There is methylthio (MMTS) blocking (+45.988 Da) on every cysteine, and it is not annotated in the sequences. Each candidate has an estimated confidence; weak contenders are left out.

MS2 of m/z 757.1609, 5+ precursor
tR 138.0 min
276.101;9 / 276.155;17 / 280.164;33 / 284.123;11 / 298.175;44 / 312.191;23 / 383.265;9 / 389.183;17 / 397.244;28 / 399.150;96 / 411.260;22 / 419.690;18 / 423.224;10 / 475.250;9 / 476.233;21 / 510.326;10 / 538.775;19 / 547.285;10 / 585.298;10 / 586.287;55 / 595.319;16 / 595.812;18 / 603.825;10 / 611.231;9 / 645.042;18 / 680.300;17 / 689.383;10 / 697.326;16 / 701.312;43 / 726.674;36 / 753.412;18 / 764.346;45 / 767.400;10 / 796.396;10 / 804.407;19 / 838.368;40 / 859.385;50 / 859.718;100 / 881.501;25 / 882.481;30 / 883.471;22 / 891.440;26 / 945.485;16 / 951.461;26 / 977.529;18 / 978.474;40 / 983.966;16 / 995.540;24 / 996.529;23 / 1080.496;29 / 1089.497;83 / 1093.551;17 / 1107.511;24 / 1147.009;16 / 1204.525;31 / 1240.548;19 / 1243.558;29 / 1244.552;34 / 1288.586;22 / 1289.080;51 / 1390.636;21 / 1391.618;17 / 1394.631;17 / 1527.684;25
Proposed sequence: IPTVVQDKNPNPADDPDFYKHFYELHDYFEK
Chance of being right: 99%
Other contenders: none in contention
Molecular formula: C176H245N41O53
Calculated monoisotopic mass: 3780.7736 Da
Intensity explained: 72%
Cleavages seen: 20 of 30
From protein: Carboxypeptidase S (CPS1, P27614)
Protein positions: 100-130
Residues whose order the peaks leave open: I1-T3, Q6-D7, P10-N11, P12-A13, P16-K20, E30-K31
Assigned peaks:
276.101;9 <unassigned> / 276.155;17 <y2> / 280.164;33 <internal-PTV-H2O> / 284.123;11 <internal-PAD> / 298.175;44 <internal-PTV> / 312.191;23 <b3> / 383.265;9 <a4> / 389.183;17 <unassigned> / 397.244;28 <internal-PTVV> / 399.150;96 <internal-PADD> / 411.260;22 <b4> / 419.690;18 <y6++> / 423.224;10 <y3> / 475.250;9 <unassigned> / 476.233;21 <y7++> / 510.326;10 <b5> / 538.775;19 <unassigned> / 547.285;10 <unassigned> / 585.298;10 <unassigned> / 586.287;55 <y4> / 595.319;16 <b11-NH3++> / 595.812;18 <unassigned> / 603.825;10 <b11++> / 611.231;9 <internal-PADDPD> / 645.042;18 <unassigned> / 680.300;17 <unassigned> / 689.383;10 <unassigned> / 697.326;16 <unassigned> / 701.312;43 <y5> / 726.674;36 <y16+++> / 753.412;18 <b7> / 764.346;45 <y11++> / 767.400;10 <unassigned> / 796.396;10 <unassigned> / 804.407;19 <unassigned> / 838.368;40 <y6> / 859.385;50 <y20+++> / 859.718;100 <y20+++ isotope> / 881.501;25 <b8> / 882.481;30 <unassigned> / 883.471;22 <unassigned> / 891.440;26 <unassigned> / 945.485;16 <unassigned> / 951.461;26 <y7> / 977.529;18 <b9-H2O> / 978.474;40 <unassigned> / 983.966;16 <unassigned> / 995.540;24 <b9> / 996.529;23 <unassigned> / 1080.496;29 <y8> / 1089.497;83 <y16++> / 1093.551;17 <unassigned> / 1107.511;24 <unassigned> / 1147.009;16 <y17++> / 1204.525;31 <y18++> / 1240.548;19 <unassigned> / 1243.558;29 <y9> / 1244.552;34 <y9 isotope> / 1288.586;22 <y20++> / 1289.080;51 <y20++ isotope> / 1390.636;21 <y10> / 1391.618;17 <unassigned> / 1394.631;17 <unassigned> / 1527.684;25 <y11>

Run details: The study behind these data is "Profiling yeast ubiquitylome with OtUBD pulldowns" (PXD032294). The sample analysed here came from Saccharomyces cerevisiae. Sample details: material: whole cell lysate, affinity pulldown eluate; medium: YPD; time: mid-exponential phase. The digestion used trypsin. MS instrument: Q Exactive.